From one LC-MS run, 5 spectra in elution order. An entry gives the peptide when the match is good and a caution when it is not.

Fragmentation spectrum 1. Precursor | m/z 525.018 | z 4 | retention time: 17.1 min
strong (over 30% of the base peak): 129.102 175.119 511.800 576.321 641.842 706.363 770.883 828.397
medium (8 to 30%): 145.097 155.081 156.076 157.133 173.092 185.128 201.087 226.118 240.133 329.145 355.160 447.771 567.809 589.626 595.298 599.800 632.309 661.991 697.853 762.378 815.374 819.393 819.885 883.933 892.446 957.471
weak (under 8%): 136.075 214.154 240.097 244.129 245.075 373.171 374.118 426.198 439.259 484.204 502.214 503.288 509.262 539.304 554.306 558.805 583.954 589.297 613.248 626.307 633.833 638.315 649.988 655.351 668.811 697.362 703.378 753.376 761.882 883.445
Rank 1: LAEKDEEMEQAKRNHLR, probability 99%
Modified residues: none
Bond coverage: 12 of 16
Residues the ladder does not order: A11-R13, N14-L16
What each peak is: 157.133: a2 | 173.092: internal-AE-CO | 175.119: y1 | 185.128: b2 | 201.087: internal-AE | 244.129: internal-KD | 245.075: internal-DE | 329.145: internal-EQA | 355.160: internal-EKD-H2O | 373.171: internal-EKD | 374.118: internal-DEE | 439.259: y7-NH3(2+) | 447.771: y7(2+) | 502.214: internal-EKDE | 503.288: y8-NH3(2+) | 511.800: y8(2+) | 539.304: y4 | 567.809: y9-NH3(2+) | 576.321: y9(2+) | 595.298: y14(3+) | 638.315: y15(3+) | 641.842: y10(2+) | 661.991: y16(3+) | 697.362: y11-H2O(2+) | 697.853: y11-NH3(2+) | 706.363: y11(2+) | 761.882: y12-H2O(2+) | 762.378: y12-NH3(2+) | 770.883: y12(2+) | 815.374: b7 | 819.393: y13-H2O(2+) | 819.885: y13-NH3(2+) | 828.397: y13(2+) | 883.445: y14-H2O(2+) | 883.933: y14-NH3(2+) | 892.446: y14(2+)

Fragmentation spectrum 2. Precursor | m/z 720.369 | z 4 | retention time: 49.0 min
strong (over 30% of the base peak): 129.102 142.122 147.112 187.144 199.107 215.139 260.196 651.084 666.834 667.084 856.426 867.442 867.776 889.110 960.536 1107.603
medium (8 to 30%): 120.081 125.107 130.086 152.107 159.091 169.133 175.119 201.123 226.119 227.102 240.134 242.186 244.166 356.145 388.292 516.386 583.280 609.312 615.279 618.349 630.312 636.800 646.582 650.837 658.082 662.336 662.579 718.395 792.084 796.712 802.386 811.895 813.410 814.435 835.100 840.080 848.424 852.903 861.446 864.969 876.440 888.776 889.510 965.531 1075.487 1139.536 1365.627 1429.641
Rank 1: LTPEEIERM[Oxidation]VNDAEKFAEEDKKLK, probability 99%
Modified residues: oxidation on M9
Bond coverage: 11 of 23
Residues the ladder does not order: L1-T2, E5-D12, A13-E14, A17-D20
What each peak is: 120.081: imm. F | 129.102: y1-H2O | 130.086: y1-NH3 | 147.112: y1 | 187.144: a2 | 215.139: b2 | 242.186: y2-H2O | 260.196: y2 | 356.145: internal-PEE | 388.292: y3 | 516.386: y4 | 618.349: y10(2+) | 666.834: y22(4+) | 667.084: y22(4+) iso1 | 718.395: y12(2+) | 813.410: y20(3+) | 856.426: y21(3+) | 888.776: y22(3+) | 889.110: y22(3+) iso1 | 960.536: y8 | 1107.603: y9

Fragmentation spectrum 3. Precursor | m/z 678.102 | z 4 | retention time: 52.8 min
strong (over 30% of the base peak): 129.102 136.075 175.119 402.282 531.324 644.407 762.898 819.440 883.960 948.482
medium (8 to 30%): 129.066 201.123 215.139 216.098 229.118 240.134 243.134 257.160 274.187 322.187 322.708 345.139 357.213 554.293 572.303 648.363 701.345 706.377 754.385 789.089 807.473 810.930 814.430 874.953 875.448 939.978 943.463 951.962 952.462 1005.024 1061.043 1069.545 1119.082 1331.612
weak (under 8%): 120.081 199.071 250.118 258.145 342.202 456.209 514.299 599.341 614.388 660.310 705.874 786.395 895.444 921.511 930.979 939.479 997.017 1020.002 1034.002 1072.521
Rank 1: TNEKVELQ[Deamidated]ELNDRFANYIEKVR, probability 99%
Modified residues: deamidation on Q8
Bond coverage: 18 of 21
Residues the ladder does not order: T1-N2, R13-A15
What each peak is: 120.081: imm. F | 136.075: imm. Y | 175.119: y1 | 199.071: b2-NH3 | 201.123: internal-VE-CO | 215.139: internal-EL-CO | 216.098: b2 | 229.118: internal-VE | 240.134: internal-EK-H2O | 243.134: internal-EL | 257.160: y2-NH3 | 258.145: internal-EK | 274.187: y2 | 322.708: y5(2+) | 342.202: internal-VEL | 345.139: b3 | 357.213: internal-EKV | 402.282: y3 | 456.209: b4-NH3 | 514.299: y4-NH3 | 531.324: y4 | 554.293: b5-H2O | 572.303: b5 | 644.407: y5 | 648.363: y10(2+) | 701.345: b6 | 705.874: y11(2+) | 706.377: y11(2+) iso1 | 754.385: y12-NH3(2+) | 762.898: y12(2+) | 789.089: y19(3+) | 807.473: y6 | 810.930: y13-NH3(2+) | 814.430: b7 | 819.440: y13(2+) | 874.953: y14-H2O(2+) | 875.448: y14-NH3(2+) | 883.960: y14(2+) | 921.511: y7 | 939.479: y15-H2O(2+) | 939.978: y15-NH3(2+) | 943.463: b8 | 948.482: y15(2+) | 951.962: b16(2+) | 952.462: b16(2+) iso1 | 1005.024: y16(2+) | 1069.545: y17(2+) | 1072.521: b9 | 1119.082: y18(2+)

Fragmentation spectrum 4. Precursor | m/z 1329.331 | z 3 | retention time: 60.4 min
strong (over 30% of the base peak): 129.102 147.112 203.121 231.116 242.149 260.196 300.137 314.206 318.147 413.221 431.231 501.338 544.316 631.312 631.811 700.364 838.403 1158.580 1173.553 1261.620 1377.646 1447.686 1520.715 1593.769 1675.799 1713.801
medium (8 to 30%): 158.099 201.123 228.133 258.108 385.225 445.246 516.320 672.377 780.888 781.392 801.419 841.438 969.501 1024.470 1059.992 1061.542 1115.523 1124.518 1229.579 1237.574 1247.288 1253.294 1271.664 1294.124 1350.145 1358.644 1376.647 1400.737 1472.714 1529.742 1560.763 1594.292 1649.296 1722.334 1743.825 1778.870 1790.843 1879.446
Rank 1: MVSLLQEKNDLQLQVQAEQDN[Deamidated]LADAEERC[Carbamidomethyl]DQLIK, probability 90%
Modified residues: deamidation on N21 and carbamidomethylation on C29
Bond coverage: 23 of 33
Residues the ladder does not order: M1-V2, K8-D10, V15-Q16, E18-Q19, A25-E26, E27-D30, Q31-L32
What each peak is: 129.102: y1-H2O | 147.112: y1 | 201.123: internal-SL | 203.121: a2 | 228.133: internal-QV | 231.116: b2 | 242.149: internal-LQ | 258.108: internal-QE | 260.196: y2 | 300.137: b3-H2O | 314.206: internal-SLL | 318.147: b3 | 413.221: b4-H2O | 431.231: b4 | 501.338: y4 | 516.320: a5 | 544.316: b5 | 631.312: y10(2+) | 631.811: y10(2+) iso1 | 672.377: b6 | 700.364: b12(2+) | 780.888: y13(2+) | 781.392: y13(2+) iso1 | 801.419: b7 | 838.403: y14(2+) | 1024.470: y17(2+) | 1059.992: y18(2+) | 1061.542: y8 | 1158.580: b10 | 1173.553: y20(2+) | 1237.574: y21(2+) | 1261.620: y10 | 1271.664: b11 | 1294.124: y22(2+) | 1358.644: y11-H2O | 1376.647: y11 | 1377.646: y11 iso1 | 1447.686: y12 | 1520.715: y26-NH3(2+) | 1560.763: y13 | 1649.296: y28-NH3(2+) | 1675.799: y14 | 1790.843: y15

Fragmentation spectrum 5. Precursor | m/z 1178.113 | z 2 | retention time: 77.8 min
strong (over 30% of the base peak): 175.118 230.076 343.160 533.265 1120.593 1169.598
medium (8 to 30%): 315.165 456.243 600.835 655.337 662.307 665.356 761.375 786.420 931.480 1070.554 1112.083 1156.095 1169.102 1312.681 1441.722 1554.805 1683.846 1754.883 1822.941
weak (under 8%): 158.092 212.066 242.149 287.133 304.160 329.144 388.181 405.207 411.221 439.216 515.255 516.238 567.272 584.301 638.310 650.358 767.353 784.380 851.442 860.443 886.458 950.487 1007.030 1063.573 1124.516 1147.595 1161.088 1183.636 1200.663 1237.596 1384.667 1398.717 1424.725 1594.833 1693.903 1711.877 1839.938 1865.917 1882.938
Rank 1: N[Deamidated]NLLQAELEELRAVVEQTER, probability 80%; or NN[Deamidated]LLQAELEELRAVVEQTER, probability 20%
The fragments leave the site open.
What each peak is (first sequence): 158.092: y1-NH3 | 175.118: y1 | 212.066: b2-H2O | 230.076: b2 | 242.149: internal-LQ | 287.133: y2-NH3 | 304.160: y2 | 315.165: a3 | 329.144: internal-QAE | 343.160: b3 | 388.181: y3-NH3 | 405.207: y3 | 439.216: b4-NH3 | 456.243: b4 | 515.255: y4-H2O | 516.238: y4-NH3 | 533.265: y4 | 567.272: b5-NH3 | 584.301: b5 | 600.835: y10(2+) | 638.310: b6-NH3 | 655.337: b6 | 662.307: y5 | 665.356: y11(2+) | 761.375: y6 | 767.353: b7-NH3 | 784.380: b7 | 786.420: y13(2+) | 860.443: y7 | 886.458: y15(2+) | 931.480: y8 | 950.487: y16(2+) | 1007.030: y17(2+) | 1063.573: y18(2+) | 1070.554: y9-NH3 | 1112.083: y19-NH3(2+) | 1120.593: y19(2+) | 1169.102: parent-H2O(2+) | 1169.598: parent-NH3(2+) | 1183.636: y10-NH3 | 1200.663: y10 | 1312.681: y11-NH3 | 1424.725: b12 | 1441.722: y12-NH3 | 1554.805: y13-NH3 | 1594.833: b14 | 1683.846: y14-NH3 | 1693.903: b15 | 1754.883: y15-NH3 | 1822.941: b16 | 1882.938: y16-NH3

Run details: The sample was sourced from Homo sapiens. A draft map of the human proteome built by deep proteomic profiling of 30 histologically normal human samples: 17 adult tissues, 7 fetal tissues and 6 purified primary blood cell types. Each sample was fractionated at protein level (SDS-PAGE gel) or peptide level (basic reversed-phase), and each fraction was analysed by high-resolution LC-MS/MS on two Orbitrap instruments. Sample conditions: clinical group: histologically normal; time: fetal; material: heart; extract: basic reversed-phase peptide fractionation; method: basic reversed-phase fractionation, LTQ Orbitrap Elite; fraction: 04. The enzyme used for digestion was trypsin. For these spectra the fragmentation method was HCD.